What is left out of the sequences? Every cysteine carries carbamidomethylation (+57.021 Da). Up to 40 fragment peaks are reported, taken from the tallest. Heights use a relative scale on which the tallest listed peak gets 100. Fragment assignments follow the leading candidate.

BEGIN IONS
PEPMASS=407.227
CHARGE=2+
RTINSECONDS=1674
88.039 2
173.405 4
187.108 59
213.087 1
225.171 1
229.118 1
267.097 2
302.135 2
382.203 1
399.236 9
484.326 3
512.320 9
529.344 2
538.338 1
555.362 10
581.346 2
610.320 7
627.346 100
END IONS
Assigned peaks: [(187.108, "y2 +PA"), (302.135, "y3 +D"), (399.236, "b3 +RLE"), (512.320, "b4 +L"), (627.346, "b5 +D"), (610.320, "b5-NH3"), (484.326, "a4"), (213.087, "internal DP"), (229.118, "internal LD"), (88.039, "D immonium")]
Possible sequences:
- RLELDPA [high]
Monoisotopic mass: 812.4392 Da | Bond coverage: 3 of 6 | Observed mass: 812.439 Da | Termini: one end was not made by the enzyme | Residues whose order the peaks leave open: R1-E3, P6-A7

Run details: organism=Ferrimicrobium acidiphilum DSM 19497. The sample: strain: DSM 19497; material: cells. Proteolytic enzyme: trypsin. Recorded with HCD fragmentation (instrument: Orbitrap Fusion).